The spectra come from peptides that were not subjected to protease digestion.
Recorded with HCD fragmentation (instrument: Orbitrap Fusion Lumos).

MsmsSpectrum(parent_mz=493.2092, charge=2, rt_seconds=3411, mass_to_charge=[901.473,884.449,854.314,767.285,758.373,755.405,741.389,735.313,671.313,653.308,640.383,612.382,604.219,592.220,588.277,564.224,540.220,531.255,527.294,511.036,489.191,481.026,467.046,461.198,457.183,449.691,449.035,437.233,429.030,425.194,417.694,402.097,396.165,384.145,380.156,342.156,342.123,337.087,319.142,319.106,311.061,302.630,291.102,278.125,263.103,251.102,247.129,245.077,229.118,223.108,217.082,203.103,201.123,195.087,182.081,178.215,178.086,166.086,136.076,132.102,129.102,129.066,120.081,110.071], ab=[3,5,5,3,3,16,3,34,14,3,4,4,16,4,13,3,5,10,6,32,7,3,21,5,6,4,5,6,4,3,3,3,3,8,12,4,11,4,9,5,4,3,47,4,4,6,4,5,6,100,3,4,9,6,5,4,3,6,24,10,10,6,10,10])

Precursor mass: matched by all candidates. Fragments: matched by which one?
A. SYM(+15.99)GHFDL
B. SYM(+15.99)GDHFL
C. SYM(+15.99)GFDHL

Choice A (SYM(+15.99)GHFDL).

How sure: 99%
Peak annotations: y1 132.10, y2 247.13, y4 531.26, y5 588.28, y6 735.31, y7++ 449.69, b2 251.10, b5 592.22, b7 854.31, y2-H2O 229.12, y6-CH4SO 671.31, y7-CH4SO++ 417.69, a2 223.11, a5 564.22, int M(+15.99)GH 342.12, int GHF 342.16, int GHFD 457.18, int M(+15.99)GHF 489.19, H immonium 110.07, F immonium 120.08, Y immonium 136.08